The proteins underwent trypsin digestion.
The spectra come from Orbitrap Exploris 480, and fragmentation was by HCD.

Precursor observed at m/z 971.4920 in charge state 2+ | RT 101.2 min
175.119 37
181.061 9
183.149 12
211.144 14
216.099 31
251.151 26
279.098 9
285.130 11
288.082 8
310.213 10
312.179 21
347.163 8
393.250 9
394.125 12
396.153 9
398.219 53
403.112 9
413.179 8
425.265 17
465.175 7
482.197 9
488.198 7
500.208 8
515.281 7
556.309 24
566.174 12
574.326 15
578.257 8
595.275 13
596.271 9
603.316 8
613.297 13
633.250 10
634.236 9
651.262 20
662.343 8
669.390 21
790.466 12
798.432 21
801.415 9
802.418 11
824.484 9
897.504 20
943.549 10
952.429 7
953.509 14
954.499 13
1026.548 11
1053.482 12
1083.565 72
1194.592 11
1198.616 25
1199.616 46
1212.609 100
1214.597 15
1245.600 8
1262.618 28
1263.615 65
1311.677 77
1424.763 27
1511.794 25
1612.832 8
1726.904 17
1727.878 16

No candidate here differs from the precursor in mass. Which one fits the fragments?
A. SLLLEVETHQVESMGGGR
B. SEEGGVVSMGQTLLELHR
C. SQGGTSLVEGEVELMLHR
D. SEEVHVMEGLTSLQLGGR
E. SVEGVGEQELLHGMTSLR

Option: C; peptide: SQGGTSLVEGEVELMLHR.

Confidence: 0.99
Labelled peaks: {"175.119": "y1", "216.099": "b2", "251.151": "int(LH)", "312.179": "y2", "413.179": "b5-H2O", "425.265": "y3", "500.208": "b6-H2O", "556.309": "y4", "613.297": "b7-H2O", "669.390": "y5", "798.432": "y6", "897.504": "y7", "1026.548": "y8", "1083.565": "y9", "1194.592": "y10-H2O", "1212.609": "y10", "1311.677": "y11", "1424.763": "y12", "1511.794": "y13", "1612.832": "y14"}